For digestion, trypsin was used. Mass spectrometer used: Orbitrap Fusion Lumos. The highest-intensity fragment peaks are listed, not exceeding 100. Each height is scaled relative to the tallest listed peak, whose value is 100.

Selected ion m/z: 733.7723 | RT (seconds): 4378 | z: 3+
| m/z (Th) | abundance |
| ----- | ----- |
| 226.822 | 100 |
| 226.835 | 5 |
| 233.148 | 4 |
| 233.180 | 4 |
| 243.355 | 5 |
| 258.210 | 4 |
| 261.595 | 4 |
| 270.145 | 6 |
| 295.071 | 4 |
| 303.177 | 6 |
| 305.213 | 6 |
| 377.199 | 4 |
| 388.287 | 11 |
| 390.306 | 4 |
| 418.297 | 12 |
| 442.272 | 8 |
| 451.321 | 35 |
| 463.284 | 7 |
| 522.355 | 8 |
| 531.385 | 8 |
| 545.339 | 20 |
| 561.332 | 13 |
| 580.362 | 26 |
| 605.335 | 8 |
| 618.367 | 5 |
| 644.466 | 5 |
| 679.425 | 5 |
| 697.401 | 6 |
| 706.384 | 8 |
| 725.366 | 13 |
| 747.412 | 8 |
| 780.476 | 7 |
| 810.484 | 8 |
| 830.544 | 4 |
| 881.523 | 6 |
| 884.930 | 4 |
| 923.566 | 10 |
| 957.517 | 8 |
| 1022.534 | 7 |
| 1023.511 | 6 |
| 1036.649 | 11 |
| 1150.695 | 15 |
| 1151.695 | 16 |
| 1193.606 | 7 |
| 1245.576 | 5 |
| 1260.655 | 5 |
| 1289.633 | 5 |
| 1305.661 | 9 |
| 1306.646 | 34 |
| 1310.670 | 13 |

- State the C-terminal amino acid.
  Lysine, i.e. K.

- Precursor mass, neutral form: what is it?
  First m/z − 1.00728, then × 3: 2198.295 Da.

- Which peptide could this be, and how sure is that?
  IADRLQIIINPATTVEK[TMTpro]
Est. probability: 99%
Alternative assignments: n/a

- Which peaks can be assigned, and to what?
  451.321  y1
580.362  y2
1151.695  b10 isotope
1150.695  b10
1036.649  b9
923.566  b8
810.484  b7
780.476  y4
270.145  PAT internal
305.213  intact tag
697.401  b6
881.523  y5
679.425  y3

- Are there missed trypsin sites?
  1, located after R4.